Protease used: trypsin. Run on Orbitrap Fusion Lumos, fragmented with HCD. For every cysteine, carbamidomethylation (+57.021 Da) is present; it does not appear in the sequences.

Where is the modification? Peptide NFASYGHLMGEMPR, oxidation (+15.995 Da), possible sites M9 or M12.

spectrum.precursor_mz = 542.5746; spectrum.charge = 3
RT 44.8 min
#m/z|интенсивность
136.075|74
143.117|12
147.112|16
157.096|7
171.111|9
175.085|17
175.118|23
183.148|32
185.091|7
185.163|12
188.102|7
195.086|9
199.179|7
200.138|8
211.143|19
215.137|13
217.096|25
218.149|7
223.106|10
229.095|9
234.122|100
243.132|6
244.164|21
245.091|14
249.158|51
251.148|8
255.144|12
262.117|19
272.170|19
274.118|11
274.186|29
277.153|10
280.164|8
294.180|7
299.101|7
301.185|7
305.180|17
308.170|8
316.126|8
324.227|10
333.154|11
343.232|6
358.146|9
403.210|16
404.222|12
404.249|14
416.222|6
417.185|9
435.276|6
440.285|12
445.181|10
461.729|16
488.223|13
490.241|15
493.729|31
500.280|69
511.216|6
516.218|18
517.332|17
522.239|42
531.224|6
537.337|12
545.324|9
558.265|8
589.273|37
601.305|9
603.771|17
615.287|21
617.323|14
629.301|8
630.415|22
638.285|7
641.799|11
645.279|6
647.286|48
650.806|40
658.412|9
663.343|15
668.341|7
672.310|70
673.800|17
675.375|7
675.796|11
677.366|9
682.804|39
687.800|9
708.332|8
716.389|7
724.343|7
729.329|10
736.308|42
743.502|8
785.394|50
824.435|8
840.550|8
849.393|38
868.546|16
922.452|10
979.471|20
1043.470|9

Result: site M9, NFASYGHLM(ox)GEMPR. Modification at M9 explains y3+ at 403.210 and y5+ at 589.273; modification at M12 does not.

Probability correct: 0.99
Fragment matches:
Imm-Y: 136.08
y1+: 175.12
a2+: 234.12
b2-NH3+: 245.09
y2-NH3+: 255.14
b2+: 262.12
y2+: 272.17
int. GHL: 308.17
b3-NH3+: 316.13
b3+: 333.15
int. YGH: 358.15
y3+: 403.21
int. SYGH: 445.18
y8-CH4SO++: 461.73
y9-CH4SO++: 490.24
y8++: 493.73
y9++: 522.24
y5+: 589.27
y10++: 603.77
y11-CH4SO++: 615.29
y11-H2O++: 638.29
y11++: 647.29
y12-CH4SO++: 650.81
y6-CH4SO+: 672.31
y12-H2O++: 673.80
y12++: 682.80
y6+: 736.31
y7-CH4SO+: 785.39
y7+: 849.39
y8-CH4SO+: 922.45
y9-CH4SO+: 979.47
y9+: 1043.47